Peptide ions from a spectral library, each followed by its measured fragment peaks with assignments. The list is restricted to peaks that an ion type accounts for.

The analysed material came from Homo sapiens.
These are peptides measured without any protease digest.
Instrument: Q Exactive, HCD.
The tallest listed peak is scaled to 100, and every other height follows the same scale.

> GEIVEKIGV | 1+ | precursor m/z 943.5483
[72.080, 2%] [imm. V]
[84.080, 3%] [imm. K-NH3]
[86.095, 6%] [imm. L/I]
[187.071, 3%] [b2]
[213.159, 2%] [IV internal]
[229.118, 4%] [VE internal]
[240.134, 18%] [EK-H2O internal]
[258.145, 15%] [EK internal]
[272.161, 2%] [a3]
[300.155, 28%] [b3]
[339.200, 1%] [VEK-H2O internal]
[342.203, 3%] [EIV internal]
[357.213, 9%] [VEK internal]
[371.228, 10%] [a4]
[398.275, 1%] [y4-H2O]
[399.223, 24%] [b4]
[416.287, 24%] [y4]
[428.250, 1%] [EKIG internal]
[470.299, 5%] [IVEK internal]
[500.272, 9%] [a5]
[510.257, 4%] [b5-H2O]
[527.320, 3%] [y5-H2O]
[528.266, 35%] [b5]
[545.330, 14%] [y5]
[638.354, 2%] [b6-H2O]
[644.399, 4%] [y6]
[656.361, 15%] [b6]
[741.450, 7%] [a7]
[751.434, 16%] [b7-H2O]
[757.475, 4%] [y7]
[769.444, 100%] [b7]
[826.465, 18%] [b8]
[925.535, 6%] [precursor-H2O]
Probability correct: 0.99

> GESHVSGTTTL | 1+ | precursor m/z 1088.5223
[86.097, 1%] [imm. L/I]
[102.055, 1%] [imm. E]
[110.072, 3%] [imm. H]
[225.099, 2%] [SH internal]
[237.134, 3%] [HV internal]
[324.166, 5%] [SHV internal]
[383.164, 12%] [a4]
[411.161, 37%] [b4]
[482.236, 38%] [a5]
[492.220, 6%] [b5-H2O]
[510.231, 100%] [b5]
[569.269, 5%] [a6]
[597.262, 33%] [b6]
[626.286, 1%] [a7]
[636.269, 6%] [b7-H2O]
[654.284, 14%] [b7]
[678.369, 5%] [y7]
[727.338, 2%] [a8]
[737.320, 15%] [b8-H2O]
[755.331, 29%] [b8]
[815.423, 10%] [y8]
[838.369, 17%] [b9-H2O]
[856.379, 20%] [b9]
[884.445, 2%] [y9-H2O]
[902.455, 16%] [y9]
[939.416, 17%] [b10-H2O]
[957.428, 23%] [b10]
[1070.514, 30%] [precursor-H2O]
Probability correct: 0.99